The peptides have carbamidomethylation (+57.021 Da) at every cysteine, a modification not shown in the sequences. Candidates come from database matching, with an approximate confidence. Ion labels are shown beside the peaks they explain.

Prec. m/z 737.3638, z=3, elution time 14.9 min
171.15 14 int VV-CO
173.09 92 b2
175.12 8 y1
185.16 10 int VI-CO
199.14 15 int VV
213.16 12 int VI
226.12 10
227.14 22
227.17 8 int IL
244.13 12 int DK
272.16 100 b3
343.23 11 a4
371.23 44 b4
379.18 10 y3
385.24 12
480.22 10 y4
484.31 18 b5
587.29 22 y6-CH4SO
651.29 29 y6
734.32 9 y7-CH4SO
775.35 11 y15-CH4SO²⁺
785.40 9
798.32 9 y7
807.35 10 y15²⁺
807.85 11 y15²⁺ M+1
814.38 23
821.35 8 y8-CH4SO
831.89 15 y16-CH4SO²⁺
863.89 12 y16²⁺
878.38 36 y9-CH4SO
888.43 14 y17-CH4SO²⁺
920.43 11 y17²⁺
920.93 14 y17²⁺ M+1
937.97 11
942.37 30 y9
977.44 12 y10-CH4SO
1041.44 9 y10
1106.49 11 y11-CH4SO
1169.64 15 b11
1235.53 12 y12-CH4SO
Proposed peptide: TAVVILADKEEVGSM[Oxidation]GNTGM[Oxidation]R (secure)
Mods: oxidation on M15 and oxidation on M20
Calculated mass: 2209.0719 Da
Precursor error: -1.0 ppm
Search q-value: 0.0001
Source protein: M18 family aminopeptidase (lap, B5Y7J5)
Residues: 279-299
Species: Coprothermobacter proteolyticus
Residues the ladder does not order: T1-A2, A7-E11, G13-S14, G16-N17, G19-M20

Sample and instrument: Sample conditions: organism: SEM1b microbial consortium (Ruminiclostridium thermocellum, Coprothermobacter proteolyticus, Methanothermobacter thermautotrophicus and others); material: cells from culture; medium: spruce cellulose medium; time: 18 h. Proteins were subjected to digestion with trypsin. Fragment spectra were generated by HCD and measured on Q Exactive.